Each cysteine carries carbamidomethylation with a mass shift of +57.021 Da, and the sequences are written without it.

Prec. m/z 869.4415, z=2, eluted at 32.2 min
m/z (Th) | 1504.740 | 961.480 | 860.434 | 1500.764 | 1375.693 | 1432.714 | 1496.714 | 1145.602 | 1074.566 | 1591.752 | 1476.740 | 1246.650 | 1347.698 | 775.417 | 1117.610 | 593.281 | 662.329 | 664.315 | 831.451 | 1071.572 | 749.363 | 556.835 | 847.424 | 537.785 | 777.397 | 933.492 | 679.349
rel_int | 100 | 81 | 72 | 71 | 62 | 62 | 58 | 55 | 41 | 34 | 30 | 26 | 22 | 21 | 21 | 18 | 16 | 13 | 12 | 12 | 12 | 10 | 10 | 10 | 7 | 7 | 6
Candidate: RFQTEIGELATEESK
Confidence: firm
Chemical formula: C74H120N20O28; Calculated monoisotopic mass: 1736.8581 Da; Bond coverage: 8 of 14; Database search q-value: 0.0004
Labelled peaks: 537.79 is b9++; 593.28 is y5; 662.33 is b5; 664.32 is y6; 679.35 is b12-H2O++; 775.42 is b6; 777.40 is y7; 860.43 is precursor-H2O++; 961.48 is b8; 1074.57 is b9; 1117.61 is a10; 1145.60 is b10; 1246.65 is b11; 1347.70 is a12; 1375.69 is b12; 1476.74 is a13; 1504.74 is b13

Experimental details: The sample was obtained from Arabidopsis thaliana. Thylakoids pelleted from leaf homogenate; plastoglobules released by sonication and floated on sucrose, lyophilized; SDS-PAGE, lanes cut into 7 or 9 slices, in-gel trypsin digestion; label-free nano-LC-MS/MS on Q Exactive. Conditions of this sample: strain: Col-0; time: 2.5 weeks growth; medium: soil, 16 hour photoperiod. Digestion: trypsin. Run on Q Exactive.